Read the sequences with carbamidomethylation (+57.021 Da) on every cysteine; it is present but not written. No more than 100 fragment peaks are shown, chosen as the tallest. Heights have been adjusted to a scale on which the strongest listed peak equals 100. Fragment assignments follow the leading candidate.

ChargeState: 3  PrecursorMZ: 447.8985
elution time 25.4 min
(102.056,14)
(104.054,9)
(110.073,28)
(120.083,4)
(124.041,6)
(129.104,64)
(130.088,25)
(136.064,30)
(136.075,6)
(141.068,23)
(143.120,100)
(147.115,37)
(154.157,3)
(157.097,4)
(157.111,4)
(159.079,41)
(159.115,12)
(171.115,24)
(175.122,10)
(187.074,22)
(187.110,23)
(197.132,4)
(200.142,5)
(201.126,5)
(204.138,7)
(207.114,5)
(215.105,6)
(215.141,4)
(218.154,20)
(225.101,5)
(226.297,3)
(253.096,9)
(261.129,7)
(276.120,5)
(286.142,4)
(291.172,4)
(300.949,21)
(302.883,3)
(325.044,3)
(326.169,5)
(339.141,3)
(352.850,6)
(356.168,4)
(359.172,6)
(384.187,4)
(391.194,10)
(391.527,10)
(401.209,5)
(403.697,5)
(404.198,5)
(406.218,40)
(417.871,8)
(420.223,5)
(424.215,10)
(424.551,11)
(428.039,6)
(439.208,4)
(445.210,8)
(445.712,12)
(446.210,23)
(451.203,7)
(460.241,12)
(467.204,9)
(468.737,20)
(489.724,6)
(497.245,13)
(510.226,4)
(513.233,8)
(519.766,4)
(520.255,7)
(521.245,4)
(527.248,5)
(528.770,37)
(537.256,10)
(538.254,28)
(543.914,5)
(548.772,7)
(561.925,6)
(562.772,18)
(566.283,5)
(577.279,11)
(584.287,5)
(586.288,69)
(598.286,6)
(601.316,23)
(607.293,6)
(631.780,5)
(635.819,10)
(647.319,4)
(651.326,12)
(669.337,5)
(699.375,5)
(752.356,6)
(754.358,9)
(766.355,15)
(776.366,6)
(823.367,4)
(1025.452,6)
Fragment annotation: imm(E) at 102.056, imm(M) at 104.054, imm(H) at 110.073, y1-H2O at 129.104, y1-NH3 at 130.088, a2 at 143.120, y1 at 147.115, b2 at 171.115, VD-CO internal at 187.110, y2-H2O at 200.142, y2-NH3 at 201.126, VD internal at 215.105, y2 at 218.154, DH-CO internal at 225.101, DH internal at 253.096, y5++ at 261.129, b3 at 286.142, y9+++ at 352.850, y10+++ at 391.194, y10+++ M+1 at 391.527, y7++ at 403.697, y4 at 406.218, y11+++ at 424.215, y11+++ M+1 at 424.551, y8++ at 460.241, b8++ at 468.737, b9++ at 497.245, y9-H2O++ at 519.766, y9-NH3++ at 520.255, y5 at 521.245, y9++ at 528.770, b10++ at 562.772, y10-H2O++ at 577.279, y10++ at 586.288, b11++ at 598.286, y11++ at 635.819
Sequence: AVDHLREN[+0.9840]GMAK
Match confidence: 90%
Chemical formula: C55H92N18O19S | Precursor mass error: +17.1 ppm | Share of listed intensity explained: 56% | Residues whose order the peaks leave open: R6-E7

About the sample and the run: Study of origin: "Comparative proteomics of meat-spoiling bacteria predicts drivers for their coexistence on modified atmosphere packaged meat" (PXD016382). Conditions of this sample: material: bacterial cells; medium: meat simulation medium; time: exponential growth phase. Peptides were produced with trypsin as the protease. For these measurements the instrument was Q Exactive HF-X and fragmentation was done by HCD.